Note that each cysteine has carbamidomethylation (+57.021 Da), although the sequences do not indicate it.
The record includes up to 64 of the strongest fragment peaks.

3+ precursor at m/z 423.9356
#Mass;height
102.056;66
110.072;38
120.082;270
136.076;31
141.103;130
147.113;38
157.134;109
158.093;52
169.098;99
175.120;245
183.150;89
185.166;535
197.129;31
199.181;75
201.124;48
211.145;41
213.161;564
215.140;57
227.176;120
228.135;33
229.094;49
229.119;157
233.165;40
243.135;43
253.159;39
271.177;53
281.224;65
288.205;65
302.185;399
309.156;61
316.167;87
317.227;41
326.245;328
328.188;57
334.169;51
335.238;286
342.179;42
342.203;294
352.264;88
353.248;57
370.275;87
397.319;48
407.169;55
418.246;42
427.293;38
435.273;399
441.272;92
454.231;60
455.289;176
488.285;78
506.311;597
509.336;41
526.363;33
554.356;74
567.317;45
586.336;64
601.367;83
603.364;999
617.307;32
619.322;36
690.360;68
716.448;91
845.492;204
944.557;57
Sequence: VLLVELPAFLR [99%]
PTMs: none | Cleavages seen: 9 of 10 | Protein's organism: Homo sapiens | Measured neutral mass: 1268.785 Da | Order not shown by the fragments: V1-L2
Annotated peaks: 175.120 [y1]; 288.205 [y2]; 435.273 [y3]; 506.311 [y4]; 603.364 [y5]; 302.185 [y5++]; 716.448 [y6]; 845.492 [y7]; 944.557 [y8]; 213.161 [b2]; 326.245 [b3]; 554.356 [b5]; 158.093 [y1-NH3]; 271.177 [y2-NH3]; 418.246 [y3-NH3]; 586.336 [y5-NH3]; 185.166 [a2]; 526.363 [a5]; 141.103 [internal PA-CO]; 169.098 [internal PA]; 183.150 [internal LP-CO]; 199.181 [internal LL-CO]; 201.124 [internal VE-CO]; 211.145 [internal LP]; 215.140 [internal EL-CO]; 227.176 [internal LL]; 229.119 [internal VE]; 243.135 [internal EL]; 316.167 [internal PAF]; 342.203 [internal LVE]; 455.289 [internal LLVE]; 102.056 [Imm-E]; 120.082 [Imm-F]

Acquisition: Taxonomy: Homo sapiens. Conditions of this sample: material: bladder tissue; method: LC-MS/MS, Q Exactive HF. The protein sample was treated with trypsin for digestion. Fragmentation | HCD.